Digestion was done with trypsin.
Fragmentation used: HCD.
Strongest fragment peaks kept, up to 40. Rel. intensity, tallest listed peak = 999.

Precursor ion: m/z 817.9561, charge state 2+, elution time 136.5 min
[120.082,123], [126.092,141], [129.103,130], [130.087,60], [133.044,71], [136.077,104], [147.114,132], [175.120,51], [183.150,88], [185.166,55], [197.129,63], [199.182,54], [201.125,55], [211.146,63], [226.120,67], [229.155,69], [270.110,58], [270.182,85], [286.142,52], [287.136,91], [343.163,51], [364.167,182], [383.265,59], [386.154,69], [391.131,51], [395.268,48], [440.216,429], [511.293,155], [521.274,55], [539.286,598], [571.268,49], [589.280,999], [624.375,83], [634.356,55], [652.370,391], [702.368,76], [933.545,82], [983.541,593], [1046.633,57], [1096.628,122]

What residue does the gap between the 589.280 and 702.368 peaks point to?
The gap comes to 113.088. The residue that fits is leucine or isoleucine (L/I), residue mass 113.084.

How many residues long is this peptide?
15 residues in total.

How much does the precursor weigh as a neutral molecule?
By the relation M = (m/z − 1.00728) × 2, M is 1633.898 Da.

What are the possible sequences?
- (+42.01)-PGDKVIPLAIPQC(+57.02)GK	0.98

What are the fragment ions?
129.103 y1-H2O | 130.087 y1-NH3 | 133.044 immonium C(cam) | 147.114 y1 | 183.150 int IP-CO | 211.146 int IP | 226.120 int PQ | 364.167 y3 | 386.154 int PQC(+57.02) | 395.268 int IPLA | 440.216 b4 | 511.293 a5 | 521.274 b5-H2O | 539.286 b5 | 589.280 y5 | 624.375 a6 | 634.356 b6-H2O | 652.370 b6 | 702.368 y6 | 933.545 b9 | 983.541 y9 | 1046.633 b10 | 1096.628 y10

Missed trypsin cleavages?
Yes, 1: after K4.

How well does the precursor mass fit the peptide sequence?
Theory gives m/z 817.9504; the error is then +7.0 ppm.

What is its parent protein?
Alcohol dehydrogenase 1A (ADH1A, P07327), residues 86 to 100.

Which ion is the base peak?
That's y5 at m/z 589.280, in other words the last 5 residues (PQCGK), charge 1+.